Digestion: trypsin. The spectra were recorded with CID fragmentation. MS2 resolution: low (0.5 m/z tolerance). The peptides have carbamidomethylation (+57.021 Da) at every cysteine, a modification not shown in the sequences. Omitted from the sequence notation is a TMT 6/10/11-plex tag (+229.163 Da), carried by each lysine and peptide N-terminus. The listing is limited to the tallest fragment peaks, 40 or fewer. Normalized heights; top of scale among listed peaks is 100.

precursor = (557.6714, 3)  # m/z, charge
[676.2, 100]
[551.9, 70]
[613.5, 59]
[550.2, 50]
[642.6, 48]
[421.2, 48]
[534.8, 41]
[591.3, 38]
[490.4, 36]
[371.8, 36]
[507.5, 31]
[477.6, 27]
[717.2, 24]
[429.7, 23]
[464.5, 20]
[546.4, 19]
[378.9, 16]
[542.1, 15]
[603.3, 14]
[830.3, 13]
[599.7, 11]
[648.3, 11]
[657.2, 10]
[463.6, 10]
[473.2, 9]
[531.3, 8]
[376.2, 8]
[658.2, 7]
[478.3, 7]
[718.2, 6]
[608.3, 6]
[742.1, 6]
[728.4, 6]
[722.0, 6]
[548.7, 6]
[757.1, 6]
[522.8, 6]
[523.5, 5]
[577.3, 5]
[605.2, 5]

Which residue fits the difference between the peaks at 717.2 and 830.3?
gap=113.1; residue=leucine or isoleucine (L/I); residue mass=113.1

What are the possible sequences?
DFLHVLNLNK - 99%

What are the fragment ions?
p-H2O+++ 551.9, b5++ 421.2, b7++ 534.8, b8++ 591.3, y2+ 490.4, b4++ 371.8, b6++ 477.6, y4+ 717.2, y3+ 603.3, y5+ 830.3, b9++ 648.3, y2-NH3+ 473.2, y1+ 376.2, y4+ M+1 718.2, a3+ 577.3, b3+ 605.2

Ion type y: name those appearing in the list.
y1, y2, y3, y4 and y5.

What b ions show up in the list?
b3, b4, b5, b6, b7, b8 and b9.